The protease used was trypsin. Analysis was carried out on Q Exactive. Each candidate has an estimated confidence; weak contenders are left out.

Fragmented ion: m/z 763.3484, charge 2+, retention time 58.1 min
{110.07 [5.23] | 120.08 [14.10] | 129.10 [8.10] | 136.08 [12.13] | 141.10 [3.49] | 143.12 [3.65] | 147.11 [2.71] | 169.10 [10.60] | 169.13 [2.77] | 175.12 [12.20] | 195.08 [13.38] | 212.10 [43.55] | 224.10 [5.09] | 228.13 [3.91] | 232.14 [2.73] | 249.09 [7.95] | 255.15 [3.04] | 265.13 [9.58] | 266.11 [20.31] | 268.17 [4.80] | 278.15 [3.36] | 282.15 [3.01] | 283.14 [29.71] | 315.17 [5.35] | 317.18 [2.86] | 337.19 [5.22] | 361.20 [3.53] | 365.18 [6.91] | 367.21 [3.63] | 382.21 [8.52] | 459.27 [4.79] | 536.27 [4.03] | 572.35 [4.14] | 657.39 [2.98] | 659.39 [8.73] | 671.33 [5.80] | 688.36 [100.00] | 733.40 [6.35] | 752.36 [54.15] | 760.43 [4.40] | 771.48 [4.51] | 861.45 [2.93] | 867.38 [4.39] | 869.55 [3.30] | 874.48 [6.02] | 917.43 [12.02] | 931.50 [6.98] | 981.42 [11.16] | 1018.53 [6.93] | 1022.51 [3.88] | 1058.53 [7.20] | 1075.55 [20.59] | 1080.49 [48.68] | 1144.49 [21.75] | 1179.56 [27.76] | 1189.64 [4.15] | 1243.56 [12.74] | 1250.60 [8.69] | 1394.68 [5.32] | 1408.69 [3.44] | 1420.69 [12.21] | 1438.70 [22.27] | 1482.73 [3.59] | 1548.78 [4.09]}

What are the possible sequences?
- NPAVYNDPFM(+15.99)WR [firm, 99%]

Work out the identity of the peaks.
y1 (175.12), y2 (361.20), y5 (752.36), y6 (867.38), y7 (981.42), y8 (1144.49), y9 (1243.56), b2 (212.10), b3 (283.14), b4 (382.21), y5-CH4SO (688.36), y7-CH4SO (917.43), y8-CH4SO (1080.49), y9-CH4SO (1179.56), y10-CH4SO (1250.60), b2-NH3 (195.08), b3-H2O (265.13), b3-NH3 (266.11), b4-NH3 (365.18), a3 (255.15), int(PAV) (268.17), F immonium (120.08), Y immonium (136.08)
Likely interfering peptide: TKLNSLIVTEIGSGNTSINLGR, charge 3, m/z 763.09; its peaks: y2 (232.14), y4 (459.27), y5 (572.35), b6 (657.39), y6 (659.39), y7 (760.43), b8 (869.55), y8 (874.48), y9 (931.50), y10 (1018.53), y11 (1075.55)